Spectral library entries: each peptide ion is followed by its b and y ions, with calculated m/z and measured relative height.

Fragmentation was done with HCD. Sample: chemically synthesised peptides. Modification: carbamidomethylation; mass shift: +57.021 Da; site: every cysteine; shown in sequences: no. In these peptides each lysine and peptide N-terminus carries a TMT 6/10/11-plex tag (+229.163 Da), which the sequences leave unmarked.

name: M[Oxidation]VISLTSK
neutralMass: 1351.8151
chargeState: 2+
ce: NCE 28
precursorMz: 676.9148
peak_mz: [676.390, 764.472, 877.556, 376.276, 377.206, 463.308, 476.274, 564.355, 589.358, 976.624]
RelativeIntensity: [1.00, 0.04, 0.03, 0.02, 0.02, 0.02, 0.02, 0.02, 0.02, 0.02]
label: ["b4", "y5", "y6", "y1", "b1", "y2", "b2", "y3", "b3", "y7"]

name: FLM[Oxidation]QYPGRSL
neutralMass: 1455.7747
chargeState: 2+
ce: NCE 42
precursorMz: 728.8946
peak_mz: [377.239, 490.323, 529.309, 1238.655, 692.373, 820.431, 637.358, 765.417, 219.134, 375.235, 132.102, 928.480]
RelativeIntensity: [1.00, 0.64, 0.49, 0.34, 0.22, 0.20, 0.17, 0.13, 0.12, 0.06, 0.05, 0.04]
label: ["b1", "b2", "y5", "b8", "y6", "y7", "b3", "b4", "y2", "y3", "y1", "b5"]

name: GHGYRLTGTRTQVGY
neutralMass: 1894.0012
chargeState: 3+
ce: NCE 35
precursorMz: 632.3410
peak_mz: [182.081, 239.103, 400.722, 881.448, 982.495, 481.272, 1095.579, 715.397, 644.335, 424.251, 707.875, 586.822, 287.192, 457.264, 736.386, 241.140, 804.916, 507.788, 212.629, 338.171, 779.426, 322.671, 664.873, 723.378]
RelativeIntensity: [1.00, 0.98, 0.90, 0.52, 0.50, 0.46, 0.46, 0.44, 0.38, 0.30, 0.26, 0.24, 0.22, 0.16, 0.16, 0.14, 0.14, 0.12, 0.10, 0.10, 0.10, 0.08, 0.08, 0.06]
label: ["y1", "y2", "b5²⁺", "y8", "y9", "b3", "y10", "b11²⁺", "b4", "b2", "y12²⁺", "b9²⁺", "b1", "b6²⁺", "y13²⁺", "b3²⁺", "y14²⁺", "b7²⁺", "b2²⁺", "y3", "b12²⁺", "b4²⁺", "b10²⁺", "y6"]

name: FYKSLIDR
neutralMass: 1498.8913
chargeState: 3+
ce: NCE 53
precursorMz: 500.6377
peak_mz: [175.119, 377.239, 449.284, 290.146, 540.302, 492.800, 603.346, 403.230, 516.314]
RelativeIntensity: [1.00, 0.26, 0.09, 0.08, 0.07, 0.05, 0.05, 0.03, 0.03]
label: ["y1", "b1", "b3²⁺", "y2", "b2", "b4²⁺", "y5", "y3", "y4"]

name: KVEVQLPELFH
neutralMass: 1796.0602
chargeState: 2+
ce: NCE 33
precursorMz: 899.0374
peak_mz: [691.426, 156.077, 578.379, 521.837, 1155.750, 747.968, 1042.666, 303.145, 642.325, 815.539, 914.608, 587.428, 821.503, 1381.846, 416.229, 1494.930, 686.497, 1641.998, 626.905, 755.409, 545.272, 982.536]
RelativeIntensity: [1.00, 0.88, 0.72, 0.52, 0.52, 0.51, 0.45, 0.43, 0.31, 0.18, 0.17, 0.16, 0.16, 0.14, 0.12, 0.10, 0.07, 0.07, 0.05, 0.04, 0.02, 0.02]
label: ["b8²⁺", "y1", "b6²⁺", "b5²⁺", "b6", "b9²⁺", "b5", "y2", "y5", "b3", "b4", "b1", "b10²⁺", "b8", "y3", "b9", "b2", "b10", "b7²⁺", "y6", "y4", "y8"]

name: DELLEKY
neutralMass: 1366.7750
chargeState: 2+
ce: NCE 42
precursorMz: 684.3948
peak_mz: [474.240, 587.324, 345.197, 700.408, 829.450, 539.339, 668.382, 781.466, 894.550, 1023.592, 593.858, 182.081]
RelativeIntensity: [1.00, 0.82, 0.53, 0.49, 0.37, 0.34, 0.22, 0.16, 0.08, 0.07, 0.04, 0.03]
label: ["b2", "b3", "b1", "b4", "b5", "y2", "y3", "y4", "y5", "y6", "b6²⁺", "y1"]

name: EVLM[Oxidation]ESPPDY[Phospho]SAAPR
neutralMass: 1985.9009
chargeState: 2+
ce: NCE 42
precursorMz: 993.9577
peak_mz: [359.213, 458.281, 272.172, 571.365, 744.308, 1053.440, 175.119, 343.209, 956.387, 1140.472, 414.246, 501.278, 718.401, 859.335, 847.443, 934.475, 478.697]
RelativeIntensity: [1.00, 0.64, 0.47, 0.42, 0.40, 0.27, 0.20, 0.14, 0.10, 0.10, 0.09, 0.06, 0.05, 0.05, 0.04, 0.04, 0.02]
label: ["b1", "b2", "y2", "b3", "y6", "y9", "y1", "y3", "y8", "y10", "y4", "y5", "b4", "y7", "b5", "b6", "y8²⁺"]

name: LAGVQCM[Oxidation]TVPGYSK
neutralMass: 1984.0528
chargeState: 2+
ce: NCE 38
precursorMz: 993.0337
peak_mz: [780.445, 343.254, 471.313, 414.291, 570.381, 463.308, 376.276, 698.440, 879.514, 858.471, 626.371, 683.393, 980.561, 1106.554, 1005.506, 1205.622]
RelativeIntensity: [1.00, 0.37, 0.37, 0.27, 0.27, 0.22, 0.21, 0.19, 0.11, 0.10, 0.07, 0.05, 0.04, 0.03, 0.02, 0.02]
label: ["y5", "b1", "b3", "b2", "b4", "y2", "y1", "b5", "y6", "b6", "y3", "y4", "y7", "b8", "b7", "b9"]

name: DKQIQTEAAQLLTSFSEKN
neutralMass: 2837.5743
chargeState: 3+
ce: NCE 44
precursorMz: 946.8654
peak_mz: [651.377, 536.332, 686.895, 586.856, 722.414, 415.760, 472.302, 345.197, 786.443, 830.514, 490.319, 706.393, 940.494, 943.598, 1041.541, 619.361, 1071.656, 702.455, 351.731, 853.462, 1154.625, 1301.747, 1172.704, 1443.821, 1372.784]
RelativeIntensity: [1.00, 0.60, 0.60, 0.40, 0.33, 0.31, 0.31, 0.20, 0.18, 0.18, 0.17, 0.16, 0.10, 0.10, 0.10, 0.09, 0.08, 0.07, 0.06, 0.06, 0.06, 0.05, 0.04, 0.04, 0.03]
label: ["b7²⁺", "b5²⁺", "b8²⁺", "b6²⁺", "b9²⁺", "b3²⁺", "b4²⁺", "b1", "b10²⁺", "b3", "y2", "y4", "y6", "b4", "y7", "y3", "b5", "b2", "b2²⁺", "y5", "y8", "b7", "b6", "b9", "b8"]

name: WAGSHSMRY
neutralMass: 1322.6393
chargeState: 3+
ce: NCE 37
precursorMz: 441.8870
peak_mz: [556.255, 544.308, 631.340, 487.287, 416.250, 469.223, 693.314, 908.404, 347.160, 837.367, 182.081, 428.219, 454.706, 780.346, 384.703, 768.399]
RelativeIntensity: [1.00, 0.66, 0.51, 0.35, 0.31, 0.15, 0.15, 0.12, 0.07, 0.07, 0.04, 0.03, 0.03, 0.03, 0.02, 0.01]
label: ["y4", "b3", "b4", "b2", "b1", "y3", "y5", "y8", "y5²⁺", "y7", "y1", "b6²⁺", "y8²⁺", "y6", "b5²⁺", "b5"]

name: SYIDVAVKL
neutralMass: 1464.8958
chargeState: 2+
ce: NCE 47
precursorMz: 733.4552
peak_mz: [708.377, 317.202, 480.266, 489.360, 807.445, 593.350, 878.482, 588.428, 659.465, 758.534, 873.561, 977.551]
RelativeIntensity: [1.00, 0.74, 0.47, 0.26, 0.19, 0.16, 0.15, 0.10, 0.08, 0.05, 0.03, 0.02]
label: ["b4", "b1", "b2", "y2", "b5", "b3", "b6", "y3", "y4", "y5", "y6", "b7"]

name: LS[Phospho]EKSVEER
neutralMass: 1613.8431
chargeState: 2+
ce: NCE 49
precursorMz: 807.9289
peak_mz: [175.119, 304.162, 343.254, 433.204, 532.273, 976.562, 619.305]
RelativeIntensity: [1.00, 0.63, 0.27, 0.09, 0.09, 0.08, 0.07]
label: ["y1", "y2", "b1", "y3", "y4", "y6", "y5"]